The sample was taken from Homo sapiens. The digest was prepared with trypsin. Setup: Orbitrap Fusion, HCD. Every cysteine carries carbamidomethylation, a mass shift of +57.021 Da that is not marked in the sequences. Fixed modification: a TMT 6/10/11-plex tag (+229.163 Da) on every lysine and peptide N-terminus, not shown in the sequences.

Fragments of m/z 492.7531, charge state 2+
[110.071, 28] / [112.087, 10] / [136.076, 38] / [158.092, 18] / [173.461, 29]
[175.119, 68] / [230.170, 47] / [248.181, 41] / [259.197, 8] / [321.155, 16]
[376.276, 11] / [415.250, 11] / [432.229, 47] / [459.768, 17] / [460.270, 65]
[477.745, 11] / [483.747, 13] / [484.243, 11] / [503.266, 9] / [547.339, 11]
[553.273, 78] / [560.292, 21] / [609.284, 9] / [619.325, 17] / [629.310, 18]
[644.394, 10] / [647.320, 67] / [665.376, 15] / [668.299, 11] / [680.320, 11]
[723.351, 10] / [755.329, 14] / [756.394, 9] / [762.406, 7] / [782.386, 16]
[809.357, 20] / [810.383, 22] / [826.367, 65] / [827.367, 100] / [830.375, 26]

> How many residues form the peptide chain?
A total of 7 residues.

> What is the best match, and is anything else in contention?
#1 SDAGSYR, probability 0.99

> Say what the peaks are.
112.087 R-17 immonium
136.076 Y immonium
158.092 y1-17
175.119 y1
230.170 tag ion
321.155 y2-17
432.229 b2
483.747 precursor-18(2+)
503.266 b3
553.273 y5
560.292 b4
619.325 a5
629.310 b5-18
647.320 b5
668.299 y6
782.386 a6
810.383 b6

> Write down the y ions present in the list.
y1, y5 and y6.